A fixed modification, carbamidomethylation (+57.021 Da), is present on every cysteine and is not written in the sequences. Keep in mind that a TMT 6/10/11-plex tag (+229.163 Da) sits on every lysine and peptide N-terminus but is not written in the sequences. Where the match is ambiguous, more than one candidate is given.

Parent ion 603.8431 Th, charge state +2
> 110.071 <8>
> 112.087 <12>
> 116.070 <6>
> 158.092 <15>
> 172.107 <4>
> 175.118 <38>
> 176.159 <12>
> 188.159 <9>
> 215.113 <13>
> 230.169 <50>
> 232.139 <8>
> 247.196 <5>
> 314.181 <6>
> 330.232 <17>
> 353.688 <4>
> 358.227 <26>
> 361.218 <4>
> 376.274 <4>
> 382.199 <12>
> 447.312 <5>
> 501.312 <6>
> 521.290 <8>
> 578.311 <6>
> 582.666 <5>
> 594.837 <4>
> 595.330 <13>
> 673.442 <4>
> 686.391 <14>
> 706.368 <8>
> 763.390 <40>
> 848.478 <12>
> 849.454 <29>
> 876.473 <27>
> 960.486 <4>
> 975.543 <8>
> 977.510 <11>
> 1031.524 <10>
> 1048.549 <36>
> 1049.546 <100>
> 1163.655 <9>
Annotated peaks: 112.09 imm(R-NH3); 158.09 y1-NH3; 175.12 y1; 215.11 y2-NH3; 230.17 tag ion; 232.14 y2; 314.18 y3-NH3; 330.23 a1; 358.23 b1; 501.31 y5; 521.29 b2; 578.31 b3; 594.84 p-H2O++; 595.33 p-NH3++; 686.39 y7; 706.37 b4; 763.39 b5; 848.48 a6; 849.45 y8; 876.47 b6; 975.54 b7
Interpretation: QYGQGLVGR
Confidence: high
Competing matches: n/a
Molecular formula: C50[13C]4H88N15[15N]O15; Bond coverage: 8 of 8; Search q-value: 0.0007; From protein: Peptidase S54 rhomboid domain-containing protein (NEMVEDRAFT_v1g228143, A7RJJ9); Position in protein: 14-22; Protein's organism: Nematostella vectensis

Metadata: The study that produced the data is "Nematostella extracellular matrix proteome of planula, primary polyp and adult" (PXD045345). Sample species: Nematostella vectensis. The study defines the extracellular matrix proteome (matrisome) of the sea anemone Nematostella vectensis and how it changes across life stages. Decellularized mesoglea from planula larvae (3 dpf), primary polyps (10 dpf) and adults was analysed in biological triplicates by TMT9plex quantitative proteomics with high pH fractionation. The sample: material: decellularized mesoglea (extracellular matrix). Proteins were digested with trypsin. Mass spectrometer used: Q Exactive.